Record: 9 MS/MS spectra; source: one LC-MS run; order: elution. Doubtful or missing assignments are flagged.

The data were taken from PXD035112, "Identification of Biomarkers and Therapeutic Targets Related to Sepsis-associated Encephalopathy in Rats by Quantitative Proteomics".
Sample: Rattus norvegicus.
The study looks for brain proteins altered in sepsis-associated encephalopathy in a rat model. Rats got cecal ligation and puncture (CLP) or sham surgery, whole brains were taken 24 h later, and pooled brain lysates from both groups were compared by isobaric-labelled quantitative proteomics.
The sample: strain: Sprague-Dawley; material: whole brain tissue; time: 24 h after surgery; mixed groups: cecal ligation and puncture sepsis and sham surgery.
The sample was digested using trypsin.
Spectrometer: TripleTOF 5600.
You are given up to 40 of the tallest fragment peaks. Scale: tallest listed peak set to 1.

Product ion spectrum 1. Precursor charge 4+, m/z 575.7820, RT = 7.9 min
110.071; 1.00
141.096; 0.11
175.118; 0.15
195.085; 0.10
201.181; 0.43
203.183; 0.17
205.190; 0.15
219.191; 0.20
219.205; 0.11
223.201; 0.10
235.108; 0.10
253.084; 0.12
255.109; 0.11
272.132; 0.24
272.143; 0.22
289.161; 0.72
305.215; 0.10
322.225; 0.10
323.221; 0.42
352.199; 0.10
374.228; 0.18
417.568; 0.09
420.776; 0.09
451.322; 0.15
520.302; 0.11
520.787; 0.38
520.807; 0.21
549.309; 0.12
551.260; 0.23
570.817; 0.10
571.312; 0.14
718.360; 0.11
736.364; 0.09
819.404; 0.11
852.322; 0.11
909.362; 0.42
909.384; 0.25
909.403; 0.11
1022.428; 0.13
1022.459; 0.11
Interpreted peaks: nothing assigned
Leading candidate: not identified

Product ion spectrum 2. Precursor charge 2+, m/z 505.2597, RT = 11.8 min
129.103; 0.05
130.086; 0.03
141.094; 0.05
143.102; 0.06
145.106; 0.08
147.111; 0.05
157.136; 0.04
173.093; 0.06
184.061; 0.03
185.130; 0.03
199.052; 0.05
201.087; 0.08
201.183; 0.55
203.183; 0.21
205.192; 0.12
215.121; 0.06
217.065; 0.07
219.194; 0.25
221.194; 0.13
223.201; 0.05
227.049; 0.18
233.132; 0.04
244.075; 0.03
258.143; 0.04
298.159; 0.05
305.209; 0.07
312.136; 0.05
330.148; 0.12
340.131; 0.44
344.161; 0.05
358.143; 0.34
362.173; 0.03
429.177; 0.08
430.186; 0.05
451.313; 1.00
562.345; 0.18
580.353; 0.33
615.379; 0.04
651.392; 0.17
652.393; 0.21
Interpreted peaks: nothing assigned
Leading candidate: [iTRAQ8plex]-ASGADER
Certainty: 40%

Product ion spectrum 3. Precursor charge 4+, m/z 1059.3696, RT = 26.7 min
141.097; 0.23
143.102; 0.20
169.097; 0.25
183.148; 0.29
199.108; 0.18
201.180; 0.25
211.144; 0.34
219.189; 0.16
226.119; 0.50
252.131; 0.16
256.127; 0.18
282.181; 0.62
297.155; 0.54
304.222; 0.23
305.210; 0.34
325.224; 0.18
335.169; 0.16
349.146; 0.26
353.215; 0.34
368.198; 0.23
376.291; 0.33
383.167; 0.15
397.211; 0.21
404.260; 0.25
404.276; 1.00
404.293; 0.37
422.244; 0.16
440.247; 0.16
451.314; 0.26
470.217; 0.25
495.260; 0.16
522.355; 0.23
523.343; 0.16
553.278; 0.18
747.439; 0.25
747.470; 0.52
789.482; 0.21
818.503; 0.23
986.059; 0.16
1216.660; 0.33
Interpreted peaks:
ion	m/z
int(ASP)	256.13
int(PLA)	282.18
int(APQ)	297.16
intact tag	305.21
int(PLAA)	353.22
a1	376.29
b1	404.28
y1	451.31
int(PATEA)	470.22
y2	522.36
y4	747.47
y5	818.50
b14^2	986.06
y9	1216.66
Leading candidate: [iTRAQ8plex]-VPATSK[iTRAQ8plex]PSPTPTPTPAGAASPLAAVAAPATEAPQAK[iTRAQ8plex]
Certainty: 60%

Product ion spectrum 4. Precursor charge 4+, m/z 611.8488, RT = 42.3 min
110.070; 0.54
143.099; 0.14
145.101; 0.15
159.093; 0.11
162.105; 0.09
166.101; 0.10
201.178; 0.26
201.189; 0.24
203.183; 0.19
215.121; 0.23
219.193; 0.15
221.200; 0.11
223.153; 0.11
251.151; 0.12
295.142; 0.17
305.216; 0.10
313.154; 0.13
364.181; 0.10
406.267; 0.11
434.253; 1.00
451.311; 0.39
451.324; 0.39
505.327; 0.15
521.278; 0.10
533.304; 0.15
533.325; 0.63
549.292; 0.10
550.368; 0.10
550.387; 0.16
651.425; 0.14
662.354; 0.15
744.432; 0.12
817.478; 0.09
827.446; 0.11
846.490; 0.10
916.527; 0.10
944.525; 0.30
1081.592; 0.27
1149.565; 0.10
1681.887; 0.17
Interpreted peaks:
ion	m/z
a1	406.27
b1	434.25
y1	451.32
a2	521.28
b2	549.29
y2	550.39
b3	662.35
Leading candidate: [iTRAQ8plex]-EDLRDTFAAMGRLNVK[iTRAQ8plex]
Certainty: 70%

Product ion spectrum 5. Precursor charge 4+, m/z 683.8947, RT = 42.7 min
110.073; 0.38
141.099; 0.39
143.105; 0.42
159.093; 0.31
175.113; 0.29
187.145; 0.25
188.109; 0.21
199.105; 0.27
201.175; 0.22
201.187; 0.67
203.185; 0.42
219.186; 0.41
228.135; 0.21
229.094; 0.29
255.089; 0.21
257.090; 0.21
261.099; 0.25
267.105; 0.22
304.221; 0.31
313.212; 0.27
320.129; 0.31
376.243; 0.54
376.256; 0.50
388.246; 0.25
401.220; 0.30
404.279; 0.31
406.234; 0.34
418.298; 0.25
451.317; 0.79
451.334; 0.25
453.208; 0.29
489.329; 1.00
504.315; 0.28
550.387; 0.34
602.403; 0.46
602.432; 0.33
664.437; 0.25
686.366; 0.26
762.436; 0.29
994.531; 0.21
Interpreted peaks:
ion	m/z
b1	376.26
y1	451.32
b2	489.33
y2	550.39
y3	664.44
Leading candidate: [iTRAQ8plex]-ALIVEPSRELAEQTLNNVK[iTRAQ8plex]
Certainty: 35%

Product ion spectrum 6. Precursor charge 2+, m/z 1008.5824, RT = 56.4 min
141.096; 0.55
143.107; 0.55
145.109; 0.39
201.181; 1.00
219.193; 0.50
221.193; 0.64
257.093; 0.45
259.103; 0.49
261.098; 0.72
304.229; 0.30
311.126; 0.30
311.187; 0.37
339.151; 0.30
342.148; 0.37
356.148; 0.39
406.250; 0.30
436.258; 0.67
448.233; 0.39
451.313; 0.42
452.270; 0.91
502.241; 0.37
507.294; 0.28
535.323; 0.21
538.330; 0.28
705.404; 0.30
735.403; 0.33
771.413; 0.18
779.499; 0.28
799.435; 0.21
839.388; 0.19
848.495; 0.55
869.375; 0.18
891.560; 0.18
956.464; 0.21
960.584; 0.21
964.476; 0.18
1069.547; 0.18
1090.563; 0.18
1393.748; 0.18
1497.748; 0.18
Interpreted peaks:
ion	m/z
b1	436.26
y1	451.31
b2	507.29
b4	735.40
b5	848.50
Leading candidate: [iTRAQ8plex]-MAIDIVLATDMSK[iTRAQ8plex]
Certainty: 60%

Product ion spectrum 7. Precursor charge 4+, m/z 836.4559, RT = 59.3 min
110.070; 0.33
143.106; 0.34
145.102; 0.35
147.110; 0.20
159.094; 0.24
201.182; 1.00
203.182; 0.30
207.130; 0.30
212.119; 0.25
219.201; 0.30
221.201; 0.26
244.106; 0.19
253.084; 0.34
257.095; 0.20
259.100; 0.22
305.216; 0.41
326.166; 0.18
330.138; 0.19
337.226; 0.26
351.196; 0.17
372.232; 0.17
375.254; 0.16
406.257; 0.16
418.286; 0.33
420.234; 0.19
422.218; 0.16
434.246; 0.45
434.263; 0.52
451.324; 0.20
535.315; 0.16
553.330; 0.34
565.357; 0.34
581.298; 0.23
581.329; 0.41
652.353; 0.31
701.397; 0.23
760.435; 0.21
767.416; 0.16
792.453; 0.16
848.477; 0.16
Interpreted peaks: nothing assigned
Leading candidate: no peptide assigned

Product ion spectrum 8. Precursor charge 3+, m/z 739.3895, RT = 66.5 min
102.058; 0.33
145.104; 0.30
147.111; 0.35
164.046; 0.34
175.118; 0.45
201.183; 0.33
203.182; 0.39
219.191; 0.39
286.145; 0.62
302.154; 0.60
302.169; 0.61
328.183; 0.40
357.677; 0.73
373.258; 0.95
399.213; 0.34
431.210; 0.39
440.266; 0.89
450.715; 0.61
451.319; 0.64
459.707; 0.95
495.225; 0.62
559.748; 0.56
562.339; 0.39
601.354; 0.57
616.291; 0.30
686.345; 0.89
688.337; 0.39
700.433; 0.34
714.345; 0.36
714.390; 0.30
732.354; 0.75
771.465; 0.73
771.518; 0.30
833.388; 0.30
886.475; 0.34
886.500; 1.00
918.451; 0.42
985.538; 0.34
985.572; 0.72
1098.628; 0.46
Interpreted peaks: nothing assigned
Leading candidate: unknown

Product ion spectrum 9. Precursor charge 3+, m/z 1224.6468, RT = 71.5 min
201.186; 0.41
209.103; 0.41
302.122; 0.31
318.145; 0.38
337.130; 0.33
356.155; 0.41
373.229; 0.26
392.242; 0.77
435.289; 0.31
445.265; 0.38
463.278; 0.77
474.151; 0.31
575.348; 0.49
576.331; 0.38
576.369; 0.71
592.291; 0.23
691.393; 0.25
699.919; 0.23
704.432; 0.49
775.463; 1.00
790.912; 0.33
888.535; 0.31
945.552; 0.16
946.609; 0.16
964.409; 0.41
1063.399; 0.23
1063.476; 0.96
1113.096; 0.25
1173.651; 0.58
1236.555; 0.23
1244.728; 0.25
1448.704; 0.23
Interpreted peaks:
ion	m/z
int(AH)	209.10
b1	392.24
a2	435.29
b2-H2O	445.27
b2	463.28
b3	576.37
b11^2	691.39
b4	704.43
b5	775.46
b6	888.54
b7	945.55
y9	964.41
y10	1063.48
b19^2	1113.10
b10	1244.73
Leading candidate: [iTRAQ8plex]-SALQAIGVEAHQAIMIGDDIVGDVGGAQQC[Carbamidomethyl]GMR
Certainty: 90%
Calculated mass: 3670.8172 Da
Explained intensity: 57%
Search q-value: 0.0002